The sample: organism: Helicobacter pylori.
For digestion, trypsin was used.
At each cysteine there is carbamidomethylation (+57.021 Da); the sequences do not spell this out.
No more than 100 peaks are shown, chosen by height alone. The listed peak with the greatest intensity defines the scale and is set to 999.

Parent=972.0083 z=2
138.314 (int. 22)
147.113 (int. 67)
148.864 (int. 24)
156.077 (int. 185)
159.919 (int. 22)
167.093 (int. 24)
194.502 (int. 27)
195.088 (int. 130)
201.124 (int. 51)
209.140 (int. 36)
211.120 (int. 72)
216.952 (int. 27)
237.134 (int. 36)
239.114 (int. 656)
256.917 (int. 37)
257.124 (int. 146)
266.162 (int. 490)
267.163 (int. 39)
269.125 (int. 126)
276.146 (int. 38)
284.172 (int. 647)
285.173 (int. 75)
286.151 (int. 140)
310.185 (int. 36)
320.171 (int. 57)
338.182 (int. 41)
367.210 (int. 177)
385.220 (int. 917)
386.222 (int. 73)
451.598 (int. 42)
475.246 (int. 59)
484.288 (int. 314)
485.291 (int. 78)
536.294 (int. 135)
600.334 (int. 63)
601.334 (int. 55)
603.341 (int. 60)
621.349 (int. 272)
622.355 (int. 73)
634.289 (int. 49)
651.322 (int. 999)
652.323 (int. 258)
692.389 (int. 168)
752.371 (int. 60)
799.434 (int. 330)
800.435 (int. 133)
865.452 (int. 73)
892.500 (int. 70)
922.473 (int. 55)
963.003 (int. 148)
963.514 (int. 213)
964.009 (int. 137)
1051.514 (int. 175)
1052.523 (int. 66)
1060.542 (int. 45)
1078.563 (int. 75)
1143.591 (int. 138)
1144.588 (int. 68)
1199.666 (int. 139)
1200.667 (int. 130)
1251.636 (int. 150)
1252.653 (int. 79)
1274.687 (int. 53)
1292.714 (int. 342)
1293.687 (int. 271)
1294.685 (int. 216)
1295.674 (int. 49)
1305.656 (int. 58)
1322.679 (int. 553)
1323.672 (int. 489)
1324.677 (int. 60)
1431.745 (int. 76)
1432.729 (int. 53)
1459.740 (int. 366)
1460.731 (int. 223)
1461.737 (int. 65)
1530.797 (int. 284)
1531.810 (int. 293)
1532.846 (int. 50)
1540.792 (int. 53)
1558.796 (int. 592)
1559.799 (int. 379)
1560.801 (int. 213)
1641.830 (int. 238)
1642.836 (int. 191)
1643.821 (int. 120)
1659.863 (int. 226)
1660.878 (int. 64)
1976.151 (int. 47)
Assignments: y1 +K (147.113), y2 +H (284.172), y3 +T (385.220), y4 +V (484.288), y5 +H (621.349), y6 +A (692.389), y8 +SL (892.500), y10 +GE (1078.563), y12 +TI (1292.714), b2 +ER (286.151), b4 +LH (536.294), b5 +D (651.322), b6 +T (752.371), b7 +I (865.452), b8 +G (922.473), b9 +E (1051.514), b11 +SL (1251.636), b12 +A (1322.679), b13 +H (1459.740), b14 +V (1558.796), b15 +T (1659.863), y2-H2O (266.162), y3-H2O (367.210), y5-H2O (603.341), y10-H2O (1060.542), y12-H2O (1274.687), b2-NH3 (269.125), b5-NH3 (634.289), b12-NH3 (1305.656), b14-H2O (1540.792), b15-H2O (1641.830), a12 (1294.685), a13 (1431.745), a14 (1530.797), precursor-H2O^2 (963.003), internal-SL (201.124), internal-HV-CO (209.140), internal-TH-CO (211.120), internal-HV (237.134), internal-TH (239.114), internal-HVT-H2O (320.171), internal-HVT (338.182), y2-H2O iso1 (267.163), y2 iso1 (285.173), y3 iso1 (386.222), y4 iso1 (485.291), y5 iso1 (622.355), b5 iso1 (652.323), b9 iso1 (1052.523), b12 iso1 (1323.672), b12 iso2 (1324.677), b13 iso1 (1460.731), b13 iso2 (1461.737), a14 iso1 (1531.810), b14 iso1 (1559.799), b14 iso2 (1560.801), b15-H2O iso1 (1642.836), b15 iso1 (1660.878)
Rank 1: ERLHDTIGESLAHVTHK
Conf.: 90%
Alternative assignments: RELHDTIGESLAHVTHK, probability 10%
The order of two neighbouring residues is in doubt.
Molecular formula: C83H135N27O27
Calculated mass: 1942.0021 Da
Explained intensity: 81%
Cleavages seen: 13 of 16
Observed mass: 1942.002 Da
Order not fixed by the main ion series: E1-R2, L3-H4, S10-L11